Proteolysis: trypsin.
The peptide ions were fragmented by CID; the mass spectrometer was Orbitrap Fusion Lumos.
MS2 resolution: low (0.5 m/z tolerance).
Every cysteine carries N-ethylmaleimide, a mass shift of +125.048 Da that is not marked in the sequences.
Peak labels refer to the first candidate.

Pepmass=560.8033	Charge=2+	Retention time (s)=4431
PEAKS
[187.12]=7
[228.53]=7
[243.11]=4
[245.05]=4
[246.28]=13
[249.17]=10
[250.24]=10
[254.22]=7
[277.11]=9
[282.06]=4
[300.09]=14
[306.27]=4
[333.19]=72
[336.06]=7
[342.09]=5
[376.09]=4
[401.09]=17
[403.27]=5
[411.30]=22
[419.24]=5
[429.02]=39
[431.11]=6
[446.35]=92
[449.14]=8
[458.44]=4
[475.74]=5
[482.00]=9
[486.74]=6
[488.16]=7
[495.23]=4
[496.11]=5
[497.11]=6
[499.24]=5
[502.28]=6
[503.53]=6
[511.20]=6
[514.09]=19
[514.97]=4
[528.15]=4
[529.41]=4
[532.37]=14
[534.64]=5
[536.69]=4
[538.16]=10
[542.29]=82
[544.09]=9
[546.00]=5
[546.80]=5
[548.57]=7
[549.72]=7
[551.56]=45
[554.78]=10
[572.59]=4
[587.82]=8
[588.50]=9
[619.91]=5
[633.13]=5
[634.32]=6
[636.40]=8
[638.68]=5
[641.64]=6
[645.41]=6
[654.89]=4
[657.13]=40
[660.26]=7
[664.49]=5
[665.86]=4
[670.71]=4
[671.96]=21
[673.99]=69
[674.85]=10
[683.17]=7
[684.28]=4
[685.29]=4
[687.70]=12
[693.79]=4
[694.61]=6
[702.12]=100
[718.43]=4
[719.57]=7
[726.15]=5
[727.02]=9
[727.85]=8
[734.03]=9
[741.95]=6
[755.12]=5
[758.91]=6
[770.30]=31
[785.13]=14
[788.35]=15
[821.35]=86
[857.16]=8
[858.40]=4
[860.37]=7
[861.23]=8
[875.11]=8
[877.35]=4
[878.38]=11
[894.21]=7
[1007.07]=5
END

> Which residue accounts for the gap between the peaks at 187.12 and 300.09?
Observed difference: 112.97. Matching residue: leucine or isoleucine (L/I). Residue mass: 113.08.

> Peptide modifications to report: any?
No, there is none to report.

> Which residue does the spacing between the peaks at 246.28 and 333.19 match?
A gap of 86.91 fits serine (S), residue mass 87.03.

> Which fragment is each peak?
[(446.35, "y4"), (821.35, "y7"), (542.29, "b5-18"), (333.19, "y3"), (673.99, "y6"), (551.56, "prec-18^2"), (429.02, "b4-18"), (770.30, "b7-18"), (411.30, "y7^2"), (788.35, "b7"), (300.09, "b3"), (246.28, "y2"), (674.85, "y6 iso1"), (187.12, "b2"), (419.24, "a4"), (282.06, "b3-18")]

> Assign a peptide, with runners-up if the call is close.
EGIFLDISAR - 99%

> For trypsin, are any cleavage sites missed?
No missed cleavages.

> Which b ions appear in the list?
b2, b3 and b7.